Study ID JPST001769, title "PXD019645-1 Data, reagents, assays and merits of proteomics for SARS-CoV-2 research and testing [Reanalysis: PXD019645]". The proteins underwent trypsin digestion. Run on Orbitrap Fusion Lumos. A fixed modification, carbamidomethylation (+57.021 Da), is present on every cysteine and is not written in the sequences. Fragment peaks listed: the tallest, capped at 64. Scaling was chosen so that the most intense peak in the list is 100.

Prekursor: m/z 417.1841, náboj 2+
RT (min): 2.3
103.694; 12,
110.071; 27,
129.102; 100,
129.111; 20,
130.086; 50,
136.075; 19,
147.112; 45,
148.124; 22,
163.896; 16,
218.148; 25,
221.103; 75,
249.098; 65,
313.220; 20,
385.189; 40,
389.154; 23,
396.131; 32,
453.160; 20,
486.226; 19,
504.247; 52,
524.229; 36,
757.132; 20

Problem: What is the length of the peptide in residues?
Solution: Residue count: 7.

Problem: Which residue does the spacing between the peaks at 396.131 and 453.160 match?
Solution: The observed gap, 57.029, agrees with the residue mass of glycine (G), 57.021.

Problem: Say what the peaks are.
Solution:
y1 +K: 147.112
y2 +A: 218.148
b2 +(pyro)-QH: 249.098
b3 +M(ox): 396.131
b4 +G: 453.160
y1-H2O: 129.102
y1-NH3: 130.086
b4-CH4SO: 389.154
a2: 221.103
imm(H): 110.071
imm(Y): 136.075

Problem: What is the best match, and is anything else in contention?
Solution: (pyro)-QHM(ox)GYAK (99%)